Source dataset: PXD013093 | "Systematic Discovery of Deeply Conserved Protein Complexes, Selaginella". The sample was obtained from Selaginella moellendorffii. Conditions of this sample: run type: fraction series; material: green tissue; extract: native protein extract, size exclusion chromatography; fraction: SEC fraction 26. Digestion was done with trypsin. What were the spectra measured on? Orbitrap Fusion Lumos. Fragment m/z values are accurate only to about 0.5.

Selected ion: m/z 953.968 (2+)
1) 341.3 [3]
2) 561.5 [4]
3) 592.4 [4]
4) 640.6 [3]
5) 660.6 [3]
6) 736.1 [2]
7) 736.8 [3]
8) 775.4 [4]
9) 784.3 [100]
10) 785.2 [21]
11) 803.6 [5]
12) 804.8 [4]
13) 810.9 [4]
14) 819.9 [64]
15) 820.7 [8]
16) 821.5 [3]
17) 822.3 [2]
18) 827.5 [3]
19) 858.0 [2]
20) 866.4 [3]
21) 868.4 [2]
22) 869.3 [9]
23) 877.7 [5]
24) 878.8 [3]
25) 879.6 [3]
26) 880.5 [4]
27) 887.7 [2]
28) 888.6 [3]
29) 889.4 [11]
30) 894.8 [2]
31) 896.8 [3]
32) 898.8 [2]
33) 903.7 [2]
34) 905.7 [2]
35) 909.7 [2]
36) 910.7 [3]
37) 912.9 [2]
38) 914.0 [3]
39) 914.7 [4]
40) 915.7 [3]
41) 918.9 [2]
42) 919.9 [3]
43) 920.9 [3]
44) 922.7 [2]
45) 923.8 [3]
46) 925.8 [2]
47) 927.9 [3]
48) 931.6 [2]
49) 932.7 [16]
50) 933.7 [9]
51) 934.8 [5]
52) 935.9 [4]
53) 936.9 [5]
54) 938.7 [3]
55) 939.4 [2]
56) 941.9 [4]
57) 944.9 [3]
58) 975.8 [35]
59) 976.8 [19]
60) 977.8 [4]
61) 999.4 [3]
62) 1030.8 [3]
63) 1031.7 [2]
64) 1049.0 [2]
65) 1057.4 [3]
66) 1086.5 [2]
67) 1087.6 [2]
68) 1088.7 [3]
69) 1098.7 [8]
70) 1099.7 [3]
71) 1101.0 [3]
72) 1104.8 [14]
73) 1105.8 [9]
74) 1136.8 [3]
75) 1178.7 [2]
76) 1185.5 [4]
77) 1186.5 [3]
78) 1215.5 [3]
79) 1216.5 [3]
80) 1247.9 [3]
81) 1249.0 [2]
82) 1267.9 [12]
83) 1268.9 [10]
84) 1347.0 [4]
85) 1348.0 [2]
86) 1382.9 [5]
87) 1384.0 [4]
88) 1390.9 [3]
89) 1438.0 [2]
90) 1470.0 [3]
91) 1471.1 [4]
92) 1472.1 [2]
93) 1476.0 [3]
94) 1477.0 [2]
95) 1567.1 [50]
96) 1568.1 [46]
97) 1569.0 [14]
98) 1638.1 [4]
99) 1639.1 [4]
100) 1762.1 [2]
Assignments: 561.5 is y4, 660.6 is y5 +V, 975.8 is y8 +PSM, 1104.8 is y9 +E, 1267.9 is y10 +Y, 1382.9 is y11 +D, 1470.0 is y12 +S, 1567.1 is y13 +P, 784.3 is y13^2, 1638.1 is y14 +A, 819.9 is y14^2, 869.3 is y15^2 +V, 640.6 is b7, 803.6 is b8 +Y, 932.7 is b9 +E, 1247.9 is b12 +PSM, 1347.0 is b13 +V, 1476.0 is b14 +E, 914.7 is b9-H2O, 1098.7 is b11-H2O, 915.7 is b9-H2O M+1, 933.7 is b9 M+1, 976.8 is y8 M+1, 1099.7 is b11-H2O M+1, 1105.8 is y9 M+1, 1249.0 is b12 M+1, 1268.9 is y10 M+1, 1348.0 is b13 M+1, 1384.0 is y11 M+1, 1477.0 is b14 M+1, 1568.1 is y13 M+1, 1639.1 is y14 M+1
Proposed peptide: GLVAPSDYEPSMVEWVK 0.99
Elemental formula: C87H131N19O27S
Calculated monoisotopic mass: 1905.9183 Da
Intensity explained: 65%
Backbone bonds with an ion: 11 of 16
Source protein: phosphoglycerate mutase (2,3-diphosphoglycerate-independent) (SELMODRAFT_268877, D8SMA9)
Protein positions: 544-560
Organism: Selaginella moellendorffii
Neutral mass: 1905.921 Da
Order not fixed by the main ion series: G1-L2, P10-M12, W15-K17